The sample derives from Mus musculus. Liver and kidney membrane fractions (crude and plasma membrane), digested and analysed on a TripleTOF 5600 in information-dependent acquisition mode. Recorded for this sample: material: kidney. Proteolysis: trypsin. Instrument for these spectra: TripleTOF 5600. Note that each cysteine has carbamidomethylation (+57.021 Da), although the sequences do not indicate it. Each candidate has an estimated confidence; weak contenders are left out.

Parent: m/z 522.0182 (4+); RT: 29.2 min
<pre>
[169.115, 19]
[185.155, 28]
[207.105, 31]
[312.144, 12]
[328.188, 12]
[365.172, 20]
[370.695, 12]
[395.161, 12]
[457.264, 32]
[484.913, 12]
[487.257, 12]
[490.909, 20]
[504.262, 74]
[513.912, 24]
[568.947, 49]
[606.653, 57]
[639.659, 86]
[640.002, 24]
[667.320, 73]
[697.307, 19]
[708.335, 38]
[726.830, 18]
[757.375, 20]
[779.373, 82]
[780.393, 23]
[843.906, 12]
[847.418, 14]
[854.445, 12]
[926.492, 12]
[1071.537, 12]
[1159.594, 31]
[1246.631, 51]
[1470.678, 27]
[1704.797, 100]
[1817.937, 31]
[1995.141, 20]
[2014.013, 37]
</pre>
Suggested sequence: APVIFSHSSAYSLCPHRR
Est. probability: 0.90
Molecular formula: C92H141N29O25S
Calculated mass: 2084.0374 Da
Backbone bonds with an ion: 8 of 17
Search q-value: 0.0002
Source protein: Dipeptidase 1 (Dpep1, P31428)
Residues: 229-246
Taxon: Mus musculus
Observed mass: 2084.044 Da
Stretches of unproven order: V3-I4, A10-R18
Interpreted peaks: y14 at 1704.797, y16(3+) at 639.659, y13(2+) at 779.373, y17(4+) at 504.262, y11(2+) at 667.320, y10 at 1246.631, y14(3+) at 568.947, y5-17 at 708.335, y17 at 2014.013, y9 at 1159.594, y12 at 1470.678, y12(3+) at 490.909, y14-18(2+) at 843.906